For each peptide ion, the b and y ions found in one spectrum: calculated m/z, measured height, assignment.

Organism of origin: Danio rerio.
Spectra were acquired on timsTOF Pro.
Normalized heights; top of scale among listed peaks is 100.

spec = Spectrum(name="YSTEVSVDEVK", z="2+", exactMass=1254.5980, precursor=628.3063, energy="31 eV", data=[(246.181, 24, "y(2)"), (251.103, 100, "b(2)"), (352.150, 25, "b(3)"), (375.224, 7, "y(3)"), (481.193, 28, "b(4)"), (490.251, 32, "y(4)"), (580.261, 15, "b(5)"), (589.319, 42, "y(5)"), (667.293, 42, "b(6)"), (676.351, 90, "y(6)"), (775.420, 64, "y(7)"), (904.462, 33, "y(8)"), (1005.510, 16, "y(9)"), (1010.431, 29, "b(9)"), (1092.542, 46, "y(10)")])

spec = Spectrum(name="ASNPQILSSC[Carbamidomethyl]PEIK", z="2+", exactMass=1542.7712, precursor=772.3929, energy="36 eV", data=[(260.197, 96, "y(2)"), (273.119, 14, "b(3)"), (370.172, 38, "b(4)"), (389.239, 67, "y(3)"), (486.292, 89, "y(4)"), (498.231, 100, "b(5)"), (611.315, 83, "b(6)"), (646.323, 50, "y(5)"), (724.399, 32, "b(7)"), (733.355, 93, "y(6)"), (811.431, 47, "b(8)"), (820.387, 86, "y(7)"), (898.463, 14, "b(9)"), (933.471, 76, "y(8)"), (1046.555, 40, "y(9)"), (1174.614, 46, "y(10)"), (1271.666, 12, "y(11)"), (1284.589, 69, "b(12)")])

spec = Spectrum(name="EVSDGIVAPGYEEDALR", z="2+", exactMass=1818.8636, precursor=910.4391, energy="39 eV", data=[(229.118, 27, "b(2)"), (316.150, 40, "b(3)"), (359.240, 47, "y(3)"), (431.177, 35, "b(4)"), (474.267, 32, "y(4)"), (488.199, 37, "b(5)"), (601.283, 59, "b(6)"), (603.310, 8, "y(5)"), (700.351, 30, "b(7)"), (732.352, 9, "y(6)"), (771.388, 100, "b(8)"), (868.441, 38, "b(9)"), (895.416, 21, "y(7)"), (952.437, 24, "y(8)"), (1049.490, 8, "y(9)"), (1120.527, 34, "y(10)"), (1219.595, 15, "y(11)")])

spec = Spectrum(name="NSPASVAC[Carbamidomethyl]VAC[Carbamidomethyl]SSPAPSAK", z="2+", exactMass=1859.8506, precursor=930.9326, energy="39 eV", data=[(202.082, 12, "b(2)"), (299.135, 58, "b(3)"), (305.182, 12, "y(3)"), (370.172, 46, "b(4)"), (402.235, 53, "y(4)"), (457.204, 67, "b(5)"), (473.272, 38, "y(5)"), (556.273, 100, "b(6)"), (570.325, 86, "y(6)"), (627.310, 91, "b(7)"), (657.357, 55, "y(7)"), (744.389, 55, "y(8)"), (886.409, 45, "b(9)"), (904.419, 76, "y(9)"), (957.446, 13, "b(10)"), (975.456, 53, "y(10)"), (1074.525, 13, "y(11)"), (1234.555, 29, "y(12)"), (1305.593, 61, "y(13)")])

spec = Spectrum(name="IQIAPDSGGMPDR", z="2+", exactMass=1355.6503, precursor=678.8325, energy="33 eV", data=[(242.150, 49, "b(2)"), (355.234, 100, "b(3)"), (387.199, 47, "y(3)"), (426.271, 40, "b(4)"), (518.239, 25, "y(4)"), (575.261, 42, "y(5)"), (632.282, 28, "y(6)"), (719.314, 43, "y(7)"), (834.341, 23, "y(8)"), (931.394, 73, "y(9)"), (1002.431, 98, "y(10)"), (1115.515, 19, "y(11)")])